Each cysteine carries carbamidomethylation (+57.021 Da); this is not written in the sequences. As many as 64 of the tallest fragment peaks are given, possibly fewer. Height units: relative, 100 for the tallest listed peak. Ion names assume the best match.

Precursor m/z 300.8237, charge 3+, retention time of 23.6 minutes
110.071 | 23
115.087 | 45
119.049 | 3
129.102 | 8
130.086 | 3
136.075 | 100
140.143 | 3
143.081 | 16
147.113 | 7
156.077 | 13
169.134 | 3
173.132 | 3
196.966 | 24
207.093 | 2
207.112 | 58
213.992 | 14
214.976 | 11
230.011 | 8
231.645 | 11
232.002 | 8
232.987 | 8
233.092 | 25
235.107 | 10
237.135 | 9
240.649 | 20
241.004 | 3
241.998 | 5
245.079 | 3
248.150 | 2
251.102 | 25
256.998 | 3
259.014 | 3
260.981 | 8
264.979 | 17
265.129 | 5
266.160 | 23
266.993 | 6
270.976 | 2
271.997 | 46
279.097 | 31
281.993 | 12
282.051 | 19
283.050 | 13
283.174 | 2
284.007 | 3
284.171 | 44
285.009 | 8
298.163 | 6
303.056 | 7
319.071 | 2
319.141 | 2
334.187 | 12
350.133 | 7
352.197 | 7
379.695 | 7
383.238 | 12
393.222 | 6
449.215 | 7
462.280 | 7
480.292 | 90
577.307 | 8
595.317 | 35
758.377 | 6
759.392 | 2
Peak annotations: 147.113 is y1, 284.171 is y2, 383.238 is y3, 480.292 is y4, 240.649 is y4++, 595.317 is y5, 298.163 is y5++, 758.377 is y6, 379.695 is y6++, 143.081 is b2, 129.102 is y1-H2O, 130.086 is y1-NH3, 266.160 is y2-H2O, 462.280 is y4-H2O, 577.307 is y5-H2O, 115.087 is a2, 207.112 is int. AY-CO, 235.107 is int. AY, 237.135 is int. VH, 251.102 is int. YD-CO, 279.097 is int. YD, 334.187 is int. PVH, 350.133 is int. AYD, 449.215 is int. DPVH, 110.071 is imm. H, 136.075 is imm. Y
Best hit: AAYDPVHK (confidence 0.99)
Modifications: none | Formula: C41H61N11O12 | Mass error: -0.9 ppm | Matched intensity: 66% | Protein match: Zinc finger FYVE domain-containing protein 1 (ZFYVE1, Q9HBF4) | Position in protein: 223-230

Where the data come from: The biological source of the sample is Homo sapiens. How were the ions fragmented? By HCD.